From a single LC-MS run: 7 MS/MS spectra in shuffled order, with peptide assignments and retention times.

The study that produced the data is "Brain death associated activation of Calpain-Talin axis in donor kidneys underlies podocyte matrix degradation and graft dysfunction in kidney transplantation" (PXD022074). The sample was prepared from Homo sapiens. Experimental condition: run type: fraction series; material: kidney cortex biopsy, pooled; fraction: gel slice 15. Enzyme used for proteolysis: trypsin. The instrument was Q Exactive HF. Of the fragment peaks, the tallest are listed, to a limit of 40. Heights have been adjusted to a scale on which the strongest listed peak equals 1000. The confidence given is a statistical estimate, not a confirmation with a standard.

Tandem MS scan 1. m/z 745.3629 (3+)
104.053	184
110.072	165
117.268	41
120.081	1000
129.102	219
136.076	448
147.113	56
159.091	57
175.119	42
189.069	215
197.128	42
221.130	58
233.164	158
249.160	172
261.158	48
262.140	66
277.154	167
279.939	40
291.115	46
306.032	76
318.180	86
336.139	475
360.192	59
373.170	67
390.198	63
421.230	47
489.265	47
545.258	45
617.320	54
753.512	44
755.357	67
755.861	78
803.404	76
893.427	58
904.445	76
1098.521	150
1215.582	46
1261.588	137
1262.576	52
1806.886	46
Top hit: MGFLYLTFYGHTWQVQDK [0.99]
Peak identities: immonium F = 120.081, b3 = 336.139, immonium Y = 136.076, y1-H2O = 129.102, b2 = 189.069, immonium M = 104.053, internal LY-CO = 249.160, internal LY = 277.154, immonium H = 110.072, internal FL-CO = 233.164, y9 = 1098.521, y10 = 1261.588, internal GFL = 318.180, y12++ 13C = 755.861, y6 = 803.404, y7 = 904.445, y12++ = 755.357, y3-NH3 = 373.170, y2 = 262.140, y3 = 390.198, y14++ = 893.427, immonium W = 159.091, y1 = 147.113, y5 = 617.320, internal FL = 261.158, y4 = 489.265
Retention time: 66.3 min

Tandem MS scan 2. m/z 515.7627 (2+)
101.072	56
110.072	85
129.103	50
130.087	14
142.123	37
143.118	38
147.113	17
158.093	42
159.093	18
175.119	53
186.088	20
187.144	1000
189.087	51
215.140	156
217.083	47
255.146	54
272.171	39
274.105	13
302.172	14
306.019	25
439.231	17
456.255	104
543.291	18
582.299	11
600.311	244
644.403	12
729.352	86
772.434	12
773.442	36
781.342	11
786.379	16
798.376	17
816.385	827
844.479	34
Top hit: TISEGSPSPR [0.99]
Peak identities: a2 = 187.144, y8 = 816.385, y6 = 600.311, b2 = 215.140, y4 = 456.255, y7 = 729.352, y2-NH3 = 255.146, y1 = 175.119, internal SE-CO = 189.087, internal SE = 217.083, y1-NH3 = 158.093, y2 = 272.171, y5 = 543.291, y4-NH3 = 439.231, y8-H2O = 798.376, b3 = 302.172, internal SEG = 274.105, y6-H2O = 582.299
Retention time: 24.2 min

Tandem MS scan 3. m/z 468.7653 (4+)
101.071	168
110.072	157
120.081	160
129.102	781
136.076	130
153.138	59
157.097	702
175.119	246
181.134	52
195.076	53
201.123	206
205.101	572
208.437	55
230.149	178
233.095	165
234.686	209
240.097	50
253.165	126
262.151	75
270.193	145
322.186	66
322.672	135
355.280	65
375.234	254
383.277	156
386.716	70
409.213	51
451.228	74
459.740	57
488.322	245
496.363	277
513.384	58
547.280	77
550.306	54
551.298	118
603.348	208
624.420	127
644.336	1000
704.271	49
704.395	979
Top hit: LRLLQM(ox)DLTKPGDISR [0.99]
Peak identities: y6 = 644.336, b4 = 496.363, y3 = 375.234, y1 = 175.119, immonium Q = 101.071, b3 = 383.277, b2 = 270.193, y6++ = 322.672, b5 = 624.420, b2-NH3 = 253.165, y10++ = 551.298, y5 = 547.280, y2 = 262.151, y7++ = 386.716, a3 = 355.280
Retention time: 42.6 min

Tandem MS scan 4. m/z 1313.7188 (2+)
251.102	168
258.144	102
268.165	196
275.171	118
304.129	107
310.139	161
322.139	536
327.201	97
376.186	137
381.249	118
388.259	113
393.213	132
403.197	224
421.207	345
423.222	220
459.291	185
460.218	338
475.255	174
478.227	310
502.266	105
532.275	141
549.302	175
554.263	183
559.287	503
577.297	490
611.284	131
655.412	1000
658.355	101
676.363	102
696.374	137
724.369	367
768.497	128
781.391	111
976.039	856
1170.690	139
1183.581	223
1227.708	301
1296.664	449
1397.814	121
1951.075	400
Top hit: SYAVVGVPPDIMGIGPAYAIPVALQK [0.98]
Peak identities: y6 = 655.412, y19++ = 976.039, b3 = 322.139, b6-H2O = 559.287, b6 = 577.297, y19 = 1951.075, b4 = 421.207, y12 = 1227.708, b4-H2O = 403.197, internal PPDI = 423.222, internal IGP = 268.165, y4 = 459.291, internal PPDIM = 554.263, a6 = 549.302, b2 = 251.102, internal PPD = 310.139, y11 = 1170.690, a4 = 393.213, internal PPDIMG = 611.284, y7 = 768.497, y14 = 1397.814, y2 = 275.171, internal AIPV = 381.249, y3 = 388.259, b3-H2O = 304.129, b5-H2O = 502.266, y2-NH3 = 258.144, b7 = 676.363, b7-H2O = 658.355, internal AVVG = 327.201
Retention time: 76.6 min

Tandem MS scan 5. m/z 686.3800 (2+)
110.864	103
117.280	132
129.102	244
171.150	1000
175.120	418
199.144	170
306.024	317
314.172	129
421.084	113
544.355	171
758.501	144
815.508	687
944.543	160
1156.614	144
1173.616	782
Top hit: VVDNEGTLQLKR [0.90]
Peak identities: a2 = 171.150, y10 = 1173.616, y7 = 815.508, y1 = 175.120, y4 = 544.355, b2 = 199.144, y8 = 944.543, y6 = 758.501, y10-NH3 = 1156.614, b3 = 314.172
Retention time: 31.0 min

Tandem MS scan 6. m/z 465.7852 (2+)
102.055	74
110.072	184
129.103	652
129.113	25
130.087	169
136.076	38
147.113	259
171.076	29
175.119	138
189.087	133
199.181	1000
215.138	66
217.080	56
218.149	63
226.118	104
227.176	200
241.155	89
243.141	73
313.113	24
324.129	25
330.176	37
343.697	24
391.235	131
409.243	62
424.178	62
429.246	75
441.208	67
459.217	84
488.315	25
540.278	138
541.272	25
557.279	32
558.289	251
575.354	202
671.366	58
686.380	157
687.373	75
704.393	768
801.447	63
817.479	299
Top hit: IIESNKVK [0.99]
Peak identities: a2 = 199.181, y6 = 704.393, y1-H2O = 129.103, y7 = 817.479, y1 = 147.113, y5 = 575.354, b2 = 227.176, y1-NH3 = 130.087, y6-H2O = 686.380, internal ES-CO = 189.087, internal ESNK = 459.217, y6-NH3 = 687.373, internal SNKV = 429.246, immonium E = 102.055, y7++ = 409.243, internal ES = 217.080, internal SNK = 330.176, y4 = 488.315, y6-H2O++ = 343.697
Retention time: 21.6 min

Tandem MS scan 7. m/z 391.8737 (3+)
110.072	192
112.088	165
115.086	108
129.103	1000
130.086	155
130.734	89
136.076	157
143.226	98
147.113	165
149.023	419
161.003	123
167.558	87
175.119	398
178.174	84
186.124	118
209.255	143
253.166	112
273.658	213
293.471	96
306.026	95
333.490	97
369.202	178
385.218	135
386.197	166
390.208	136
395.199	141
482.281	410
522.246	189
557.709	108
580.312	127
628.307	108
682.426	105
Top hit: IRDQDRNTR [0.95]
Peak identities: y1 = 175.119, y4++ = 273.658, y8-NH3++ = 522.246, prec-NH3+++ = 386.197, immonium R-NH3 = 112.088, y6++ = 395.199, y3 = 390.208, b3 = 385.218, b2-NH3 = 253.166, b5 = 628.307
Retention time: 17.7 min